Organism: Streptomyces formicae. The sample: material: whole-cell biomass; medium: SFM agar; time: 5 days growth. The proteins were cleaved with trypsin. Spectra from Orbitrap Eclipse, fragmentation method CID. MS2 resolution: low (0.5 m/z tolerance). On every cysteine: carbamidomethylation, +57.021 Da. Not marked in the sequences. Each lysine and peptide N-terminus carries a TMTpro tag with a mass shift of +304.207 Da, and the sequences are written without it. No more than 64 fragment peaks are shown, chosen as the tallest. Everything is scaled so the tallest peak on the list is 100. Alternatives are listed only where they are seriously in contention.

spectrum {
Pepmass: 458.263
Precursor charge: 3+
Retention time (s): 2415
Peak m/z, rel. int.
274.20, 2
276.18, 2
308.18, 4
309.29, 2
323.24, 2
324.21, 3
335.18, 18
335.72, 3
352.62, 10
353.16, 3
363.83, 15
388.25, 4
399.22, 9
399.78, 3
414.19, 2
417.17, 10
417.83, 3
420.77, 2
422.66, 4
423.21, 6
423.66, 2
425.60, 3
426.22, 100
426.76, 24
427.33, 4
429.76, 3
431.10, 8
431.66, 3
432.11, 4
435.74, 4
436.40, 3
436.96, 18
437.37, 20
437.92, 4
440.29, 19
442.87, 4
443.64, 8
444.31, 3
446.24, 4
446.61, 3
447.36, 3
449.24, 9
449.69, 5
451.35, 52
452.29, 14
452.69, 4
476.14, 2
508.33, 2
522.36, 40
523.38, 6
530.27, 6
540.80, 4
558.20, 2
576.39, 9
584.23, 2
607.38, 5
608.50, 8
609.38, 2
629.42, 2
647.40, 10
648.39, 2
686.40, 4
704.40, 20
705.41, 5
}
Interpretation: AAEAGM(ox)AK
Confidence: very high, 99%
Elemental formula: C46[13C]14H103N11[15N]4O18S; Calculated monoisotopic mass: 1371.7677 Da; Share of listed intensity explained: 55%; Cleavages seen: 5 of 7; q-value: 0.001; Organism: Streptomyces formicae; Residues whose order the peaks leave open: A1-E3
Annotation: 426.22 [b6^2]; 451.35 [y1]; 522.36 [y2]; 704.40 [b5]; 335.18 [y3^2]; 363.83 [y4^2]; 452.29 [y1 isotope]; 647.40 [b4]; 352.62 [b5^2]; 576.39 [b3]; 399.22 [y5^2]; 523.38 [y2 isotope]; 705.41 [b5 isotope]; 648.39 [b4 isotope]